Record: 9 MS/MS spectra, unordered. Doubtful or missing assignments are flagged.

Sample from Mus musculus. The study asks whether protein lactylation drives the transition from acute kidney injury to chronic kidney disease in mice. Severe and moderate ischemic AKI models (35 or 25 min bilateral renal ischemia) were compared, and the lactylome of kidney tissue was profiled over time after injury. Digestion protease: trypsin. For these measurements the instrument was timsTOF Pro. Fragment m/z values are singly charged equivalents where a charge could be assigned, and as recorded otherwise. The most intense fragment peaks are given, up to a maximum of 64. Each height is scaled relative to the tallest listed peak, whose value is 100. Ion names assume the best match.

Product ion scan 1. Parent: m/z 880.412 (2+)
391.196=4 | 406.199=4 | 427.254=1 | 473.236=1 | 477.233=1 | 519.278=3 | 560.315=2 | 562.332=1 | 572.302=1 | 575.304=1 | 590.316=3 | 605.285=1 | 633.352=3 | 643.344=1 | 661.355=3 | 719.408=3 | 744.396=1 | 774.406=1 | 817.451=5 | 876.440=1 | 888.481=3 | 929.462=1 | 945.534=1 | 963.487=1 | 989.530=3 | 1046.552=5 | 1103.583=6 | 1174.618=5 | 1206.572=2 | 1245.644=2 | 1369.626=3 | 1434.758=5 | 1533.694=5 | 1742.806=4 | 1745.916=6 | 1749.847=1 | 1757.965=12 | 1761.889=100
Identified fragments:
- b3, 391.196
- y7-NH3++, 473.236
- y5, 719.408
- y9, 1206.572
- y10, 1369.626
Call: NLYYDEDQK(+86.04)LNMK - 20%; else NLYYDEDQKLNMK(+86.04) - 15%

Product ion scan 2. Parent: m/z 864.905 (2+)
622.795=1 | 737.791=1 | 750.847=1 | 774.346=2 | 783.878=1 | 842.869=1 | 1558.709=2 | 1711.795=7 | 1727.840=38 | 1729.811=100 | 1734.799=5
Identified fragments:
- y13, 1558.709
Call: LGEGEGSMTK(+86.04)EEFTK - 25%; else LGEGEGSMTKEEFTK(+86.04) - 10%

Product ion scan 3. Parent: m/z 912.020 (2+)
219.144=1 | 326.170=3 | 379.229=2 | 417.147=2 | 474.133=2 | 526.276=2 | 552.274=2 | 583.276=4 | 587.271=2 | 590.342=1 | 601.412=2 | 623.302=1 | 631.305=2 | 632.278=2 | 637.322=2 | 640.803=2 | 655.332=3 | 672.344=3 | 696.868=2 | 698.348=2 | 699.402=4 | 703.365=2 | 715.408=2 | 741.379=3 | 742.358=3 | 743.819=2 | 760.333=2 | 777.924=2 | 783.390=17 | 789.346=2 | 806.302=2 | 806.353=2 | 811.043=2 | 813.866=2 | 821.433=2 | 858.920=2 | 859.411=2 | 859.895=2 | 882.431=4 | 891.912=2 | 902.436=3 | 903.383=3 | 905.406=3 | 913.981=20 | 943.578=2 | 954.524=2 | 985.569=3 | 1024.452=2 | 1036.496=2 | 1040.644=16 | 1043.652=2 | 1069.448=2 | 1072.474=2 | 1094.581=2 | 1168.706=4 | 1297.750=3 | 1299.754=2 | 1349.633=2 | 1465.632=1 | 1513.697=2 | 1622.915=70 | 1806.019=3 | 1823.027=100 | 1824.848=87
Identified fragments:
- PVE internal, 326.170
- PVEEQ internal, 583.276
- b6-H2O, 637.322
- b6, 655.332
- b7, 783.390
- y8, 1040.644
- b9, 1094.581
- y9, 1168.706
- y10, 1297.750
- y13, 1622.915
- precursor, 1823.027
Call: SLPVEEQPK(+86.04)QIIVTR - 85%
Formula: C81H139N21O26
Calculated monoisotopic mass: 1822.0200 Da
Matched intensity: 51%
Source protein: Pre-mRNA-processing-splicing factor 8 (Prpf8, Q99PV0)

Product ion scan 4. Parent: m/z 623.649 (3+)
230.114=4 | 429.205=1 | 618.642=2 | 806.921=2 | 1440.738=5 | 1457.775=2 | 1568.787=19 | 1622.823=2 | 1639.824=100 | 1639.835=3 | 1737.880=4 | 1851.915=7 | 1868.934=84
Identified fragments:
- y2, 230.114
- y4, 429.205
- b12, 1440.738
- b13, 1568.787
- b14-NH3, 1622.823
- b14, 1639.824
- precursor, 1868.934
Call: KPVK(+86.04)DFASC(+57.02)HLAQAPN - 25%; else K(+86.04)PVKDFASC(+57.02)HLAQAPN - 15%

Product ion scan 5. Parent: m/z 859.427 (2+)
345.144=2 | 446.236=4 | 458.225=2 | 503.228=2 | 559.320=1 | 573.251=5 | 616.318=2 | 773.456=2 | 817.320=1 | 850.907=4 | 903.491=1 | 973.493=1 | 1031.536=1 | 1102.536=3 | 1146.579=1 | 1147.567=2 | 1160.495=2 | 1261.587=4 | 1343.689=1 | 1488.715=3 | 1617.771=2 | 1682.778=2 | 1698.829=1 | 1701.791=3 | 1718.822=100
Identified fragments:
- b3, 503.228
- b4, 616.318
- precursor-NH3++, 850.907
- y8, 973.493
- y9, 1102.536
- y11, 1343.689
Call: C(+57.02)K(+86.04)QLEEEQQALQK - 40%

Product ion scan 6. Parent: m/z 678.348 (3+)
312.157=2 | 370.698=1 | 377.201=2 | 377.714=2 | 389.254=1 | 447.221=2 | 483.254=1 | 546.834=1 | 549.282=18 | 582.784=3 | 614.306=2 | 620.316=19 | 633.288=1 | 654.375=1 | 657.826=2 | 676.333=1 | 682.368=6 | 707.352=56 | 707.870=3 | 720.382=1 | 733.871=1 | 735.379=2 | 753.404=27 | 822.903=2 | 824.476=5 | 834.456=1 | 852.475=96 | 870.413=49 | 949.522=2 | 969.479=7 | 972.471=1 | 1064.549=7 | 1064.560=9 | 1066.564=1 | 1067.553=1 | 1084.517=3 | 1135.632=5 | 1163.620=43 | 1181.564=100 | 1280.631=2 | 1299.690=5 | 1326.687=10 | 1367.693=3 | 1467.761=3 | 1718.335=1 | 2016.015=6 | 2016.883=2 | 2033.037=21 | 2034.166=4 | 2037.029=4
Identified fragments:
- VPD internal, 312.157
- b8++, 377.201
- y2, 389.254
- y3, 549.282
- y4, 620.316
- PDVYSA internal, 633.288
- a7, 654.375
- y11++, 676.333
- b7, 682.368
- y5, 707.352
- b15-H2O++, 733.871
- b8, 753.404
- b16++, 822.903
- a9, 824.476
- b9-H2O, 834.456
- b9, 852.475
- y6, 870.413
- b10, 949.522
- y7, 969.479
- b11, 1064.549
- y8, 1084.517
- a12, 1135.632
- b12, 1163.620
- y9, 1181.564
- y10, 1280.631
- b13, 1326.687
- precursor, 2033.037
Call: GFGHIGIAVPDVYSAC(+57.02)K(+86.04)R - 90%
Formula: C91H141N25O26S
Calculated monoisotopic mass: 2032.0200 Da
Matched intensity: 89%
Source protein: Lactoylglutathione lyase (Glo1, Q9CPU0)

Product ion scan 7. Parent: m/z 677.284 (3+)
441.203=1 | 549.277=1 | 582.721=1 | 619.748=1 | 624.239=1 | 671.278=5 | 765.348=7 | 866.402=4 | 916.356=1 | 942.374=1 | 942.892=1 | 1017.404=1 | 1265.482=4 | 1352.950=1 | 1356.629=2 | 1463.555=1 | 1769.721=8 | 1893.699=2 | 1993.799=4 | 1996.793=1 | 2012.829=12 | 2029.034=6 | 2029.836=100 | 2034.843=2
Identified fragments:
- y3, 549.277
- b9++, 582.721
- b10-H2O++, 624.239
- precursor-H2O+++, 671.278
- y5, 765.348
- y6, 866.402
- b7, 916.356
- b8, 1017.404
- b10, 1265.482
- b12-H2O, 1463.555
- precursor, 2029.836
Call: FNWNHC(+57.02)GTM(+15.99)TSEC(+57.02)K(+86.04)R - 40%

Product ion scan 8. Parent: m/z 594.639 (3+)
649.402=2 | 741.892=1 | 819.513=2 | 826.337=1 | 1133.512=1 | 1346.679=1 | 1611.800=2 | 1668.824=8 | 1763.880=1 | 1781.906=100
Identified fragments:
- y4, 649.402
- y11++, 741.892
- y6, 819.513
- b7, 826.337
- b10, 1133.512
- y12, 1611.800
- y13, 1668.824
- precursor, 1781.906
Call: IGEHMEEHGIK(+86.04)FIR - 35%

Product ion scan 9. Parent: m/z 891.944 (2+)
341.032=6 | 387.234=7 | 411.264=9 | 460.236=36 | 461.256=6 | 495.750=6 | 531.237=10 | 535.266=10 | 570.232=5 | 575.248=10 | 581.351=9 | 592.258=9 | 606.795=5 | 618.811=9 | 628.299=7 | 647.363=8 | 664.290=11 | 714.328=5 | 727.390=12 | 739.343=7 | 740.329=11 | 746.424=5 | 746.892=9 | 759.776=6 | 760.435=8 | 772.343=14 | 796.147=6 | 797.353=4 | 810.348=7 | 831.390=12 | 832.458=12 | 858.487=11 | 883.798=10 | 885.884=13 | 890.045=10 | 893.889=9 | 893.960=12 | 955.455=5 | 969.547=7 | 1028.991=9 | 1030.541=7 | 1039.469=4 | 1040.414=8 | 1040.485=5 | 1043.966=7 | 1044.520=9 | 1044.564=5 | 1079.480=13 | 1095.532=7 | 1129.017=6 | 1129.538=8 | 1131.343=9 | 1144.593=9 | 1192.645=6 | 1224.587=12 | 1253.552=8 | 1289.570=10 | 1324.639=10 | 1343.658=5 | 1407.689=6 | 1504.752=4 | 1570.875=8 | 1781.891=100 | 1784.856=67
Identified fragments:
- y4, 460.236
- b5, 592.258
- y6-H2O, 727.390
- b6, 739.343
- y7, 858.487
- y9, 1044.564
- b10, 1224.587
- y12, 1407.689
Call: VEFDTFGELK(+58.01)VPTDK - 40%